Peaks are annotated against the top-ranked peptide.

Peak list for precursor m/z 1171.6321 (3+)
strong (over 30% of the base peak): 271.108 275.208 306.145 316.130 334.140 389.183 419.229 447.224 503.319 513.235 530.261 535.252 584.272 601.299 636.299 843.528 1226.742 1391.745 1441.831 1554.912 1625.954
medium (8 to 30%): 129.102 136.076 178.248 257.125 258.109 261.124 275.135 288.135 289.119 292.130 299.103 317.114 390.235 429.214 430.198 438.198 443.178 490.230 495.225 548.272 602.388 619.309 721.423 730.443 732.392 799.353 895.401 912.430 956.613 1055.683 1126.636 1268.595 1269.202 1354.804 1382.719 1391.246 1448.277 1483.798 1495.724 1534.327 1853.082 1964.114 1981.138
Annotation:
275.208 y2
390.235 y3
503.319 y4
602.388 y5
730.443 y6
843.528 y7
956.613 y8
1055.683 y9
1226.742 y11
1354.804 y12
1441.831 y13
721.423 y13^2
1554.912 y14
1625.954 y15
1853.082 y17
1981.138 y18
1391.246 y26^2
334.140 b2
447.224 b3
548.272 b4
619.309 b5
732.392 b6
129.102 y1-H2O
1964.114 y18-NH3
1382.719 y26-NH3^2
316.130 b2-H2O
317.114 b2-NH3
429.214 b3-H2O
430.198 b3-NH3
530.261 b4-H2O
601.299 b5-H2O
306.145 a2
419.229 a3
136.076 imm. Y
1391.745 y26^2+i
Sequence: [Acetyl]-QYITAIMNGEVNGVQNLALSQGNVILQVLDKK
Confidence in the match: 0.85
PTMs: acetylation on the N-terminus
Calculated monoisotopic mass: 3511.8709 Da
Bond coverage: 20 of 31
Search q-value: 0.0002
Precursor neutral mass: 3511.874 Da
Order not shown by the fragments: Q1-Y2, M7-V14, N16-L17, G22-N23

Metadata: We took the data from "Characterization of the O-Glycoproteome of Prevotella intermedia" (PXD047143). Derived from Prevotella intermedia ATCC 25611 = DSM 20706. Experimental condition: strain: ATCC 25611. The proteins underwent trypsin digestion. The mass spectrometer was Orbitrap Fusion Lumos.